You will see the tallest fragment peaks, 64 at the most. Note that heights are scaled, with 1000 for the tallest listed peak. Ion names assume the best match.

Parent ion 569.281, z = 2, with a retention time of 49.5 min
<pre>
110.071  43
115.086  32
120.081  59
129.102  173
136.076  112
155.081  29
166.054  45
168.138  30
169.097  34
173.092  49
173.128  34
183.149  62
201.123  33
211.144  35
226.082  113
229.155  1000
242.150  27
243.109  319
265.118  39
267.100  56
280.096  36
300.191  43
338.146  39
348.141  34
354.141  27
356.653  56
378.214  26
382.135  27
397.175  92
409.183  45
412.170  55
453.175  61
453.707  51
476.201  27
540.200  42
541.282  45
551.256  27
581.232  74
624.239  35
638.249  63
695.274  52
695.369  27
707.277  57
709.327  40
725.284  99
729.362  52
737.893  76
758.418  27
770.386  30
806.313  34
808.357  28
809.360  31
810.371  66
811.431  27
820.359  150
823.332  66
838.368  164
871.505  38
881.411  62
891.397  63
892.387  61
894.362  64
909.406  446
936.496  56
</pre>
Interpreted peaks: y2 +PI = 229.155, y3 +A = 300.191, b3 +AEH = 338.146, b4 +A = 409.183, b6 +ND = 638.249, b7 +S = 725.284, b8 +L = 838.368, b9 +A = 909.406, y2-18 = 211.144, b7-18 = 707.277, b7-18^2+ = 354.141, b8-18 = 820.359, b9-18 = 891.397, b9-17 = 892.387, a2 = 173.092, a8 = 810.371, a9 = 881.411, internal-AP = 169.097, internal-SL-28 = 173.128, internal-SL = 201.123, imm(H) = 110.071
Top candidate: AEHANDSLAPI, confident, 99%
Modified residues: none; Formula: C48H76N14O18; Intensity explained: 52%; Protein: Electron transfer flavoprotein subunit alpha, mitochondrial (ETFA, P13804); Observed mass: 1136.547 Da; Order not fixed by the main ion series: A1-H3, N5-D6, P10-I11

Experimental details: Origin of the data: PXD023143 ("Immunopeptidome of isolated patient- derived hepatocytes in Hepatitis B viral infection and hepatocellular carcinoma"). This sample is of Homo sapiens origin. The sample: extract: HLA-I bound peptides (immunoprecipitation). The peptides went into the measurement without being digested by a protease. Which instrument and fragmentation? Orbitrap Fusion Lumos and HCD.